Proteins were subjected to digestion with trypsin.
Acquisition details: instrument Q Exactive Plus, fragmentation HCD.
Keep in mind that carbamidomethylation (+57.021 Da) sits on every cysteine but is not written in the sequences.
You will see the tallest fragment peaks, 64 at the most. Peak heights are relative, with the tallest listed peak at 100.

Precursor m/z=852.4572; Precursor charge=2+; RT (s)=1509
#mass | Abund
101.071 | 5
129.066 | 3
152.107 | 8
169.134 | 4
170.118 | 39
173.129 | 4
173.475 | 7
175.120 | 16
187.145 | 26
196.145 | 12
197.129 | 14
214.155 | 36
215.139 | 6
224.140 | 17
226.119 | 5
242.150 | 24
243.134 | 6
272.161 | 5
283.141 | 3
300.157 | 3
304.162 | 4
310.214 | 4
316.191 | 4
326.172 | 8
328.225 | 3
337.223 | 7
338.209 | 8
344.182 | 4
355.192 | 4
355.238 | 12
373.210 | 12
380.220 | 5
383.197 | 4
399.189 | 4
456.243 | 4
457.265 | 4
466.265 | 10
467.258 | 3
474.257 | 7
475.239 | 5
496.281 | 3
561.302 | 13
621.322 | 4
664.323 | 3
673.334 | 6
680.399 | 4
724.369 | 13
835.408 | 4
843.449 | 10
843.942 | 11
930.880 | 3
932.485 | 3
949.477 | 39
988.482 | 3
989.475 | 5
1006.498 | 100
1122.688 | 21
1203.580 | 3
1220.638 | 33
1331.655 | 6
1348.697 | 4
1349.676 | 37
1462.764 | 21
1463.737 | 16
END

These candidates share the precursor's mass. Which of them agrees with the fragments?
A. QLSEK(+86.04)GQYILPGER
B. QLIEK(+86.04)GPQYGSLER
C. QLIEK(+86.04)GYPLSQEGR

B
In terms of matched b and y ions, the counts are 4 for A, 12 for B and 9 for C.

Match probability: 90%
Fragment matches:
1006.498  y9
949.477  y8
1349.676  y11
214.155  a2
1220.638  y10
242.150  b2
1462.764  y12
224.140  b2-H2O
175.120  y1
561.302  y5
724.369  y6
355.238  b3
843.942  precursor-NH3(2+)
466.265  b4-H2O
843.449  precursor-H2O(2+)
326.172  internal-EK(+86.04)-H2O
338.209  b3-NH3
337.223  b3-H2O
215.139  internal-IE-CO
243.134  internal-IE
1331.655  y11-H2O
989.475  y9-NH3
475.239  y8(2+)
272.161  internal-K(+86.04)G
101.071  a1
226.119  internal-PQ
316.191  internal-EK(+86.04)-CO
835.408  y7-NH3
344.182  internal-EK(+86.04)
304.162  y2
457.265  internal-IEK(+86.04)
680.399  b5-H2O
467.258  b4-NH3
283.141  internal-GPQ
988.482  y9-H2O